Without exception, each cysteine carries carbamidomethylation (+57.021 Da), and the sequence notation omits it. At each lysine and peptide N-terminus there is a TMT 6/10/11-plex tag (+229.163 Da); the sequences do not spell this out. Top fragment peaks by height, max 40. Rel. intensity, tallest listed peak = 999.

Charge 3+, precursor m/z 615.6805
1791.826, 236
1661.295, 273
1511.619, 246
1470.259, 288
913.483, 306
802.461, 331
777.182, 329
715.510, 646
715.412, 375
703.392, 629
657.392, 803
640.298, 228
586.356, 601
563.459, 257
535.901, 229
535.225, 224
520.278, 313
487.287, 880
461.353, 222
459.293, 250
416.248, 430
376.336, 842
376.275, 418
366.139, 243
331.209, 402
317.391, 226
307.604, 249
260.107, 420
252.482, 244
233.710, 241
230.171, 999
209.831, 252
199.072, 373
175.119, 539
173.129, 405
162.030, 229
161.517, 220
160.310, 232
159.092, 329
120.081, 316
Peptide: WAVAGESIVMQLVGR
Confidence: 99%
Not ruled out: none in contention
Modifications: only the fixed ones
Chemical formula: C80[13C]4H138N21[15N]O22S
Calculated mass: 1844.0181 Da
Precursor mass error: +0.8 ppm
Bonds covered: 8 of 14
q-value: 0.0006
Precursor neutral mass: 1844.020 Da
Residues whose order the peaks leave open: G5-I8, M10-L12, V13-G14
Fragment annotation:
ion	m/z
imm W	159.09
y1	175.12
cleaved tag	230.17
y3	331.21
b1	416.25
a2	459.29
b2	487.29
b3	586.36
b4	657.39
y6	703.39
y7	802.46

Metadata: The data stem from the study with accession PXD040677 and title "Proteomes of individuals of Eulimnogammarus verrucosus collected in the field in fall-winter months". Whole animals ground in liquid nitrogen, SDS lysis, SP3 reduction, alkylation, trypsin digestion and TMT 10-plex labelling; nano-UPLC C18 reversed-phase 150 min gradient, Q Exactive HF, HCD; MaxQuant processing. Digest: trypsin. Mass spectrometer used: Q Exactive HF. Fragment m/z values are singly charged equivalents where a charge could be assigned, and as recorded otherwise.